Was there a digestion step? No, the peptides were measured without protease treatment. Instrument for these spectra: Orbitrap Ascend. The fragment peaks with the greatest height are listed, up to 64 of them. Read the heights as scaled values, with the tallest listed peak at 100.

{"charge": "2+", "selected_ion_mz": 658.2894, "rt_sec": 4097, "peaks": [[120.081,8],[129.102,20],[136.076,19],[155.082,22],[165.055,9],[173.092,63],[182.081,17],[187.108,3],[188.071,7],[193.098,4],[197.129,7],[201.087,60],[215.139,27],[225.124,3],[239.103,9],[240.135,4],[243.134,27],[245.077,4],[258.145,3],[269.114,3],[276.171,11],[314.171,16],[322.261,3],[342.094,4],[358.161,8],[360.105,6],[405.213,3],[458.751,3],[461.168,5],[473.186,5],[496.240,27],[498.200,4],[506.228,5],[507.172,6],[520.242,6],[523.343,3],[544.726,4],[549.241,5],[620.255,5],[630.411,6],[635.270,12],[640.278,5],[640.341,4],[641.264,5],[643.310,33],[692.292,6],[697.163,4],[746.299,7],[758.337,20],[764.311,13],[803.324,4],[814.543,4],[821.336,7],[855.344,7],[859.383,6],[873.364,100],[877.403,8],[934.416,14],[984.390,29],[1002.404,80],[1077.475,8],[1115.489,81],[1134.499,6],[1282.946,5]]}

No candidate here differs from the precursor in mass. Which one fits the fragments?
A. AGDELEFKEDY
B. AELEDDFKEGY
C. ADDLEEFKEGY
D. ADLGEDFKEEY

B, namely AELEDDFKEGY.

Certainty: 99%
Identified fragments: 873.364 is y7, 1115.489 is y9, 1002.404 is y8, 173.092 is a2, 201.087 is b2, 643.310 is y5, 984.390 is y8-H2O, 215.139 is EL-CO internal, 243.134 is EL internal, 496.240 is y4, 758.337 is y6, 136.076 is immonium Y, 182.081 is y1, 314.171 is b3, 276.171 is FK internal, 239.103 is y2, 120.081 is immonium F, 358.161 is LED internal, 1077.475 is b9, 360.105 is EDD internal, 1134.499 is b10, 507.172 is EDDF internal, 520.242 is DFKE internal, 549.241 is y9-H2O 2+, 473.186 is LEDD internal, 506.228 is DDFK internal, 245.077 is ED internal, 342.094 is EDD-H2O internal, 240.135 is KE-H2O internal, 258.145 is KE internal, 225.124 is EL-H2O internal, 405.213 is FKE internal